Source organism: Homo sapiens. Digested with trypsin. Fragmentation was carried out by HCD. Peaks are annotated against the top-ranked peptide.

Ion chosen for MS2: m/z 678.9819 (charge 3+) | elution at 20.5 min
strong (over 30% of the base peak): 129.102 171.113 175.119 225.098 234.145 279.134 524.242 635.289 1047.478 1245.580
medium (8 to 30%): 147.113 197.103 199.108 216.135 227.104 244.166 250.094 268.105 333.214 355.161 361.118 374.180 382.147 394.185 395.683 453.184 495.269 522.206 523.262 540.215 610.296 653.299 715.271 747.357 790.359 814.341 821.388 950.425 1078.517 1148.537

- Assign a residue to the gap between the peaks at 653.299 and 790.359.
  Gap 137.060: histidine (H), residue mass 137.059.

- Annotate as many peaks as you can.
  147.113 [y1 +K], 234.145 [y2 +S], 333.214 [y3 +V], 821.388 [y7], 950.425 [y8 +E], 1047.478 [y9 +P], 524.242 [y9^2], 1245.580 [y11 +PT], 268.105 [b2 +(carb)-SH], 382.147 [b3 +N], 453.184 [b4 +A], 540.215 [b5 +S], 653.299 [b6 +L], 790.359 [b7 +H], 395.683 [b7^2], 129.102 [y1-H2O], 216.135 [y2-H2O], 250.094 [b2-H2O], 522.206 [b5-H2O], 635.289 [b6-H2O], 171.113 [internal AV], 199.108 [internal PT], 227.104 [internal PE], 355.161 [internal PEQ], 361.118 [internal C(cam)EA], 715.271 [internal PEQC(cam)EA]

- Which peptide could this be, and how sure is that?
  (carb)-SHNASLHPTPEQC(cam)EAVSK, firm

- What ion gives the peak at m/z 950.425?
  The ion at m/z 950.425 is y8, corresponding to the last 8 residues (EQCEAVSK), charge 1+.

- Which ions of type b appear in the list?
  b2, b3, b4, b5, b6 and b7.

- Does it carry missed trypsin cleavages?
  No.